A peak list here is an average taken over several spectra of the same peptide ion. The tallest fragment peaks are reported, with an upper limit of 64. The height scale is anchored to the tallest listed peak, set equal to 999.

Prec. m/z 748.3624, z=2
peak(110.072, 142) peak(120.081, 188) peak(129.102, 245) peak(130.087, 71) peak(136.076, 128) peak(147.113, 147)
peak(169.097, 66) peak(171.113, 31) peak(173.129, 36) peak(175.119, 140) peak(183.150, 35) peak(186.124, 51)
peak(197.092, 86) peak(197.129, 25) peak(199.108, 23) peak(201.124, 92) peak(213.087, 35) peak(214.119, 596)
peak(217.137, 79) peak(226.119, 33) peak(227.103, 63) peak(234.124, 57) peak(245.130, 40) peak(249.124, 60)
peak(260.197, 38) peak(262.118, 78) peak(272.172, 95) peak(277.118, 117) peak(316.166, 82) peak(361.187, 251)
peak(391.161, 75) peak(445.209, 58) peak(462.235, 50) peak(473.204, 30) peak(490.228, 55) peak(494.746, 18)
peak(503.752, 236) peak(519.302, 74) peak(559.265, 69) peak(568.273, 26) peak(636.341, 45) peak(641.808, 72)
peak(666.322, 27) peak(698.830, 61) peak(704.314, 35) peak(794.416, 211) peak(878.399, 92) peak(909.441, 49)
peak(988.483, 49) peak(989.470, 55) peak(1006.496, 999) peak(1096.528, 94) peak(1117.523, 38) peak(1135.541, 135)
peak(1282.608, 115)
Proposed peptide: VNFEPDSAFRGEK [secure, 99%]
Chemical formula: C66H98N18O22
Calculated mass: 1494.7103 Da
Share of listed intensity explained: 75%
Backbone bonds with an ion: 8 of 12
Source protein: Ribonuclease R (rnr, P21499)
Residues: 761-773
Stretches of unproven order: S7-A8, F9-E12
Peak assignments:
147.113: y1
636.341: y5
794.416: y7
909.441: y8
1006.496: y9
503.752: y9^2
1135.541: y10
568.273: y10^2
1282.608: y11
641.808: y11^2
698.830: y12^2
214.119: b2
361.187: b3
490.228: b4
129.102: y1-H2O
130.087: y1-NH3
988.483: y9-H2O
494.746: y9-H2O^2
1117.523: y10-H2O
559.265: y10-H2O^2
197.092: b2-NH3
473.204: b4-NH3
186.124: a2
462.235: a4
199.108: int EP-CO
213.087: int PD
227.103: int EP
234.124: int NF-CO
249.124: int FE-CO
262.118: int NF
277.118: int FE
391.161: int NFE
120.081: imm. F

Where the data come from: In terms of species, the sample is from Escherichia coli. MS/MS fragmentation: HCD.